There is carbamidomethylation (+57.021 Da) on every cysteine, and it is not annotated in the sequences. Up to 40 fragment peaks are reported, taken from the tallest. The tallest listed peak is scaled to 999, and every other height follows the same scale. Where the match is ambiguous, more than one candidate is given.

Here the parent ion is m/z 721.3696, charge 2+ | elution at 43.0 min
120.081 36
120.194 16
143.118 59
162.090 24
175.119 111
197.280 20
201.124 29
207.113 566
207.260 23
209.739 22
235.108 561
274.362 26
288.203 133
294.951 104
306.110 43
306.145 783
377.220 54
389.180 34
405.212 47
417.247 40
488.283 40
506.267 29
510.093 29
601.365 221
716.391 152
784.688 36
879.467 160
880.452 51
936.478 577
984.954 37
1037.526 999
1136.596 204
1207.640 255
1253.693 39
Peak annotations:
ion	m/z
imm. F	120.081
y1	175.119
int. VT	201.124
a2	207.113
b2	235.108
y2	288.203
b3	306.145
a4	377.220
b4	405.212
y3	417.247
y4	488.283
b5	506.267
y5	601.365
y6	716.391
y7	879.467
y8	936.478
y9	1037.526
y10	1136.596
y11	1207.640
Interpretation: SFAVTGYDLAEIR [0.99]
Modifications: none | Molecular formula: C65H100N16O21 | Precursor mass error: -0.2 ppm | Share of listed intensity explained: 90% | Protein: WD repeat-containing protein 54 (WDR54, Q9H977) | Protein positions: 317-329 | Protein's organism: Homo sapiens

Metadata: The biological material was derived from Homo sapiens. Tandem mass spectra were obtained by HCD.